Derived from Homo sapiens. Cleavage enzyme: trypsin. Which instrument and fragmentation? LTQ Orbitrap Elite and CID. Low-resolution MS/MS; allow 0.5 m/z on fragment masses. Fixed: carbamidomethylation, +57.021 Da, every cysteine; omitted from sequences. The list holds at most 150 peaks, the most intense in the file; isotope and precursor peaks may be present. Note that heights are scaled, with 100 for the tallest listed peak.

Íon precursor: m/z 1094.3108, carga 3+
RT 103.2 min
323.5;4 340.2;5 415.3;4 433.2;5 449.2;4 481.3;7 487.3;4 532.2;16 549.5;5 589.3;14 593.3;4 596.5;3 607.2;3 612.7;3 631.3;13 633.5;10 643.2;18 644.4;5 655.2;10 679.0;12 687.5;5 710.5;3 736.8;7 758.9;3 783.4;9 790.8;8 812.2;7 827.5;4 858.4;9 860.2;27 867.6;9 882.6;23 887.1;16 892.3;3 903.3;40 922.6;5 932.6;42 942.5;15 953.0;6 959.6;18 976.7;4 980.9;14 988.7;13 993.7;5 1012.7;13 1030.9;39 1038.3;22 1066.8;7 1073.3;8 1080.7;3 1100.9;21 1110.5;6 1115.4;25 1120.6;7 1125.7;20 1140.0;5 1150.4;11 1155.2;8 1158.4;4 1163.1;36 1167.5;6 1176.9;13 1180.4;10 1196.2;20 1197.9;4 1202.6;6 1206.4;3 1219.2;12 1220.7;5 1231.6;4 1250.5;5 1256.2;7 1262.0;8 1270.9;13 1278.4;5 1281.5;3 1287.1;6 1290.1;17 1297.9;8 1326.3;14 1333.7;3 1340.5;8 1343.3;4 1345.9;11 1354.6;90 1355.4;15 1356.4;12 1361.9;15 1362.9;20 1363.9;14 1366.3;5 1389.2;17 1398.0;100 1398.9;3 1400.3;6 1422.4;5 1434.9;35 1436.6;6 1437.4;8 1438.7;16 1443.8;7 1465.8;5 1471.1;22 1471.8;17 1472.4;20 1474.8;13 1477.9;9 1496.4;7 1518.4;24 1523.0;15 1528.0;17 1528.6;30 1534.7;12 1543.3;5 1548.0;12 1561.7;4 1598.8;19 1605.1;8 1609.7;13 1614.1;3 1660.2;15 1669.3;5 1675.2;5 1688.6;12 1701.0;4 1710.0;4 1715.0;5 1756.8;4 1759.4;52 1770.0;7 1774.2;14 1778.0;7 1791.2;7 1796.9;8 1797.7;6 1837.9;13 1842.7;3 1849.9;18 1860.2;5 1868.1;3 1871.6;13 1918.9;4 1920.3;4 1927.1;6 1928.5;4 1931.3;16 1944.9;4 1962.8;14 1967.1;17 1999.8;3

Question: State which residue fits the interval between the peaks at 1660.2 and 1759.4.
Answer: Observed 99.2, residue mass 99.1, matched to valine (V).

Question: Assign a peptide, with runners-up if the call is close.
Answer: {"LLLFSPSVVHLGVPLSVGVQLQDVPRGQVVK": "almost certain"}

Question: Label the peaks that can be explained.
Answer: b3+ at 340.2; b4+ at 487.3; y7+ at 783.4; y8+ at 882.6; y26+++ at 903.3; y27+++ at 932.6; y20++ at 1038.3; y10+ at 1125.7; y22++ at 1163.1; y11-H2O+ at 1220.7; y26++ at 1354.6; b13+ at 1362.9; b13+ isotope at 1363.9; y27++ at 1398.0; y13+ at 1465.8; y28++ at 1471.8; b29++ at 1518.4; y14+ at 1523.0; y29++ at 1528.0; b16+ at 1660.2; b17+ at 1759.4

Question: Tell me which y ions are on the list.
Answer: y7, y8, y10, y13, y14, y20, y22, y26, y27, y28 and y29.

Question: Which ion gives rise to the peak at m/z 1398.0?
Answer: m/z 1398.0, ion y27++, the last 27 residues (SPSVVHLGVPLSVGVQLQDVPRGQVVK), charge 2+.

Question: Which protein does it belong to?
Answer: Complement C4-A (C4A, P0C0L4), residues 23 to 53; the same sequence is also encoded elsewhere (other genes: 1).

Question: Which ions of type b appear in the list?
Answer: b3, b4, b13, b16, b17 and b29.